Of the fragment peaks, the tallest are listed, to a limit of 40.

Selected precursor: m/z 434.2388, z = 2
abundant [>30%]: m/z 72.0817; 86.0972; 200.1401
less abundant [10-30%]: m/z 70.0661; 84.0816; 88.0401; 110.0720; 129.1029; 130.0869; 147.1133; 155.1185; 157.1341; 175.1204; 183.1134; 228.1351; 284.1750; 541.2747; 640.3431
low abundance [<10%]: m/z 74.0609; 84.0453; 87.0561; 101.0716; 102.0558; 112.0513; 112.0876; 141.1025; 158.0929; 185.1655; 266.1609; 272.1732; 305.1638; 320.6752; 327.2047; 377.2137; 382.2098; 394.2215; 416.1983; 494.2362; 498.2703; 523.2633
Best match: NLVEQHK (firm)
PTMs: none
Calculated monoisotopic mass: 866.4610 Da
Precursor mass error: +2.3 ppm
Protein: Peroxisomal biogenesis factor 3 (PEX3, P56589)
Residues: 214-220
Measured neutral mass: 866.463 Da
Fragment assignments: 147.1133: y1, 284.1750: y2, 541.2747: y4, 640.3431: y5, 320.6752: y5++, 377.2137: y6++, 228.1351: b2, 327.2047: b3, 129.1029: y1-H2O, 130.0869: y1-NH3, 266.1609: y2-H2O, 394.2215: y3-H2O, 523.2633: y4-H2O, 87.0561: a1, 200.1401: a2, 494.2362: internal VEQH, 72.0817: Imm-V, 84.0453: Imm-E-H2O, 84.0816: Imm-K-NH3, 86.0972: Imm-L/I, 101.0716: Imm-Q, 102.0558: Imm-E, 110.0720: Imm-H

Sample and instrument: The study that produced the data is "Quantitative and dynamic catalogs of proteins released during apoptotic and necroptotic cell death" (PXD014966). This sample is of Homo sapiens origin. Conditions of this sample: time: 1 h; method: label-free. Digestion: trypsin. Fragmentation was done with HCD.